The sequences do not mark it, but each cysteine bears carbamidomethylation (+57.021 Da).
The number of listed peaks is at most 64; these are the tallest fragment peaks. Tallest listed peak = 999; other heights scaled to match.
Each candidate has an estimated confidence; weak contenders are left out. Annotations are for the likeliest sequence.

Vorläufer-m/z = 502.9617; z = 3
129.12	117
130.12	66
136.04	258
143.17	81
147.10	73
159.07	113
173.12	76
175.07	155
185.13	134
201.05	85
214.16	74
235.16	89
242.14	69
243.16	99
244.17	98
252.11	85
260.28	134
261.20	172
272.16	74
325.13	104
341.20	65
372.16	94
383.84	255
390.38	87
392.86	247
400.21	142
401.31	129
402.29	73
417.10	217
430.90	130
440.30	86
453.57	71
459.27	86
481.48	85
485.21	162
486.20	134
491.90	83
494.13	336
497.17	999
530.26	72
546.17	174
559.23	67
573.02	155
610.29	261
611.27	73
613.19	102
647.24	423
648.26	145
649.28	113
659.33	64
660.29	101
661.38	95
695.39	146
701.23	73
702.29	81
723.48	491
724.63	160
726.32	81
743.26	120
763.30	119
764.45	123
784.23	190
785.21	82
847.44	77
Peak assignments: 723.48 b6, 647.24 y5, 610.29 b5, 392.86 y6 2+, 417.10 y3, 784.23 y6, 546.17 y4, 724.63 b6 isotope, 175.07 y1, 648.26 y5 isotope, 430.90 b7 2+, 481.48 b8 2+, 785.21 y6 isotope, 143.17 b2 2+, 611.27 b5 isotope
Assignment: RQVILLHTELER
Estimated probability: 99%
Modified residues: none | Mass error: -3.0 ppm | Share of listed intensity explained: 32% | Cleavages seen: 7 of 11 | Species: Homo sapiens | Neutral mass: 1505.863 Da

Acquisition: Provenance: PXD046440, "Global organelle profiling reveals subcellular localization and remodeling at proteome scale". The study's record names Homo sapiens and Human coronavirus OC43. Sample conditions: strain: HEK293; material: cells. Digestion: trypsin. Fragment spectra were generated by HCD and measured on Orbitrap Fusion Lumos. The fragment scans are low resolution (about ±0.5 m/z).